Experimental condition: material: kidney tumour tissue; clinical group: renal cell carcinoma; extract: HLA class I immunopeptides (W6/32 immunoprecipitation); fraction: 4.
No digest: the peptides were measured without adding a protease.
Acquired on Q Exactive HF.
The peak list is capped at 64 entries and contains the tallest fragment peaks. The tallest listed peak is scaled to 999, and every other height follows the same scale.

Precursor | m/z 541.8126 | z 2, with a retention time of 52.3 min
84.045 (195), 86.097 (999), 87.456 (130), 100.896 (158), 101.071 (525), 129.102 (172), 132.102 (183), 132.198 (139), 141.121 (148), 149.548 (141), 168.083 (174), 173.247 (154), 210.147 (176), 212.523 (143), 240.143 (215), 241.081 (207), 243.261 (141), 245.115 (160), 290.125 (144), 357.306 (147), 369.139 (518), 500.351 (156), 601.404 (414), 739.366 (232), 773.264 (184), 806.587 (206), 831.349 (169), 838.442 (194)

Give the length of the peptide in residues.
Number of residues: 9.

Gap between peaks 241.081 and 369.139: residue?
The residue mass of glutamine (Q) is 128.059, which matches the gap of 128.058.

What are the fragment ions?
* 132.10 = y1+ +L
* 500.35 = y4+ +RVL
* 601.40 = y5+ +T
* 241.08 = b2+ +(-17.03)-QE
* 369.14 = b3+ +Q
* 739.37 = b6+ +ITR
* 838.44 = b7+ +V
* 84.05 = a1+
* 86.10 = imm. L/I
* 101.07 = imm. Q

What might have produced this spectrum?
(-17.03)-QEQITRVLL
Conf.: almost certain, 99%
Lower-ranked matches: none